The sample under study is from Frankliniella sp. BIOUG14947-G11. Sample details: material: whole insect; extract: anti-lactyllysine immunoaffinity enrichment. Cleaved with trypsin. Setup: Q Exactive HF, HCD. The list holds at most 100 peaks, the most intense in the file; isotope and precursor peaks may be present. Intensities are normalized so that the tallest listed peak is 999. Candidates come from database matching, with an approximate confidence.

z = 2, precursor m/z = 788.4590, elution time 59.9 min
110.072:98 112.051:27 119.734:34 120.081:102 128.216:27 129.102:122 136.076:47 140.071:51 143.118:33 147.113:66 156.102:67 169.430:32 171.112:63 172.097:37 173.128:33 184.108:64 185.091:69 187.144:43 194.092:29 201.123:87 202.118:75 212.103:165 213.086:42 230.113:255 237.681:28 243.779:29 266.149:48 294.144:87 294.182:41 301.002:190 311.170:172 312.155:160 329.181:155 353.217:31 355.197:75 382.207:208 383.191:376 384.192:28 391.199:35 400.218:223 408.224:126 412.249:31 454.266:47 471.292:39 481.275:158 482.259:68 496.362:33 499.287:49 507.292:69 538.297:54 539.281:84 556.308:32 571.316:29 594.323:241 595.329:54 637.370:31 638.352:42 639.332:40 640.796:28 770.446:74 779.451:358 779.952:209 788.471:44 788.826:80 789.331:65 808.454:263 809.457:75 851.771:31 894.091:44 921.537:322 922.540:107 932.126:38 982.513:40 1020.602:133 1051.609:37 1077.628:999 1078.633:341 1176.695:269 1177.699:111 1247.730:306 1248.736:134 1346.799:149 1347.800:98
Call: QTVAVGVIK[hydroxyisobutyryl]SVNFK - probable, 90%
Calculated monoisotopic mass: 1574.9032 Da
Precursor error: +0.2 ppm
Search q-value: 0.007
Precursor neutral mass: 1574.903 Da
Peak annotations:
120.081	F immonium
129.102	y1-H2O
143.118	VA-CO internal
147.113	y1
171.112	VA internal
173.128	TV-CO internal
201.123	TV internal
202.118	a2
212.103	b2-H2O
213.086	b2-NH3
230.113	b2
294.182	y2
311.170	b3-H2O
312.155	b3-NH3
329.181	b3
382.207	b4-H2O
383.191	b4-NH3
384.192	b4-NH3 isotope
391.199	y3-NH3
400.218	b4
408.224	y3
471.292	a5
481.275	b5-H2O
482.259	b5-NH3
499.287	b5
507.292	y4
538.297	b6-H2O
539.281	b6-NH3
556.308	b6
594.323	y5
595.329	y5 isotope
637.370	b7-H2O
638.352	b7-NH3
779.451	p-H2O++
779.952	p-H2O++ isotope
808.454	y6
809.457	y6 isotope
921.537	y7
922.540	y7 isotope
1020.602	y8
1051.609	b10-H2O
1077.628	y9
1078.633	y9 isotope
1176.695	y10
1177.699	y10 isotope
1247.730	y11
1248.736	y11 isotope
1346.799	y12
1347.800	y12 isotope